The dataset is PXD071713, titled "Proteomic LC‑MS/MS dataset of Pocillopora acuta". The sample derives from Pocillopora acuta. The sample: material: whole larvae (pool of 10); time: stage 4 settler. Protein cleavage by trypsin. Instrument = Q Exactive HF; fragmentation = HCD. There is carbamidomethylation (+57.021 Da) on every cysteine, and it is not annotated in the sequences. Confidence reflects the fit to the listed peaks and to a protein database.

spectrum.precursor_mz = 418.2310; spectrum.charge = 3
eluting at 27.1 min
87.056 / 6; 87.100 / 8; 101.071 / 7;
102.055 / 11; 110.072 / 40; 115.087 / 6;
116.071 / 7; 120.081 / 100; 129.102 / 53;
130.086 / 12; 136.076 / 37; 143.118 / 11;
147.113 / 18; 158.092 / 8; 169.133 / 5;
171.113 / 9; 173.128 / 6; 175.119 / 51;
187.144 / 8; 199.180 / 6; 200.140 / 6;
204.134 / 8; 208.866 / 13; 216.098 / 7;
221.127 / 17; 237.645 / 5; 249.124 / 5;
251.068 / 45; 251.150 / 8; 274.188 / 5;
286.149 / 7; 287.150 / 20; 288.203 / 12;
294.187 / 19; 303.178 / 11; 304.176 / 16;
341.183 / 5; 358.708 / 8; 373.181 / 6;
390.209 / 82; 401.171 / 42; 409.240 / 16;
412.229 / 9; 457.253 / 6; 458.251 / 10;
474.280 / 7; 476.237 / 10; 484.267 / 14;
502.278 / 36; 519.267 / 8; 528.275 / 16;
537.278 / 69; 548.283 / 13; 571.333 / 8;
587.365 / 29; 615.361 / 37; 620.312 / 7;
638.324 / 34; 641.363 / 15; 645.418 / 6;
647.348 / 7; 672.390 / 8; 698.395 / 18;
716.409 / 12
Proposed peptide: FRPTLTFSQR (99%)
Modified residues: none | Formula: C57H89N17O15 | Calculated monoisotopic mass: 1251.6724 Da | Mass error: -1.0 ppm | Matched intensity: 54% | Backbone bonds with an ion: 7 of 9 | Measured neutral mass: 1251.671 Da | Residues the ladder does not order: F1-R2, P3-T4
Peak assignments:
87.056 / 6 <unassigned>; 87.100 / 8 <unassigned>; 101.071 / 7 <imm(Q)>;
102.055 / 11 <unassigned>; 110.072 / 40 <unassigned>; 115.087 / 6 <unassigned>;
116.071 / 7 <unassigned>; 120.081 / 100 <imm(F)>; 129.102 / 53 <unassigned>;
130.086 / 12 <unassigned>; 136.076 / 37 <unassigned>; 143.118 / 11 <unassigned>;
147.113 / 18 <unassigned>; 158.092 / 8 <y1-NH3+>; 169.133 / 5 <unassigned>;
171.113 / 9 <unassigned>; 173.128 / 6 <unassigned>; 175.119 / 51 <y1+>;
187.144 / 8 <unassigned>; 199.180 / 6 <unassigned>; 200.140 / 6 <unassigned>;
204.134 / 8 <unassigned>; 208.866 / 13 <unassigned>; 216.098 / 7 <SQ internal>;
221.127 / 17 <TF-CO internal>; 237.645 / 5 <unassigned>; 249.124 / 5 <TF internal>;
251.068 / 45 <unassigned>; 251.150 / 8 <unassigned>; 274.188 / 5 <unassigned>;
286.149 / 7 <y2-NH3+>; 287.150 / 20 <b2-NH3+>; 288.203 / 12 <unassigned>;
294.187 / 19 <unassigned>; 303.178 / 11 <y2+>; 304.176 / 16 <b2+>;
341.183 / 5 <unassigned>; 358.708 / 8 <b6++>; 373.181 / 6 <y3-NH3+>;
390.209 / 82 <y3+>; 401.171 / 42 <unassigned>; 409.240 / 16 <unassigned>;
412.229 / 9 <prec-H2O+++>; 457.253 / 6 <unassigned>; 458.251 / 10 <unassigned>;
474.280 / 7 <a4+>; 476.237 / 10 <unassigned>; 484.267 / 14 <b4-H2O+>;
502.278 / 36 <b4+>; 519.267 / 8 <y4-H2O+>; 528.275 / 16 <unassigned>;
537.278 / 69 <y4+>; 548.283 / 13 <unassigned>; 571.333 / 8 <unassigned>;
587.365 / 29 <a5+>; 615.361 / 37 <b5+>; 620.312 / 7 <y5-H2O+>;
638.324 / 34 <y5+>; 641.363 / 15 <unassigned>; 645.418 / 6 <unassigned>;
647.348 / 7 <unassigned>; 672.390 / 8 <unassigned>; 698.395 / 18 <b6-H2O+>;
716.409 / 12 <b6+>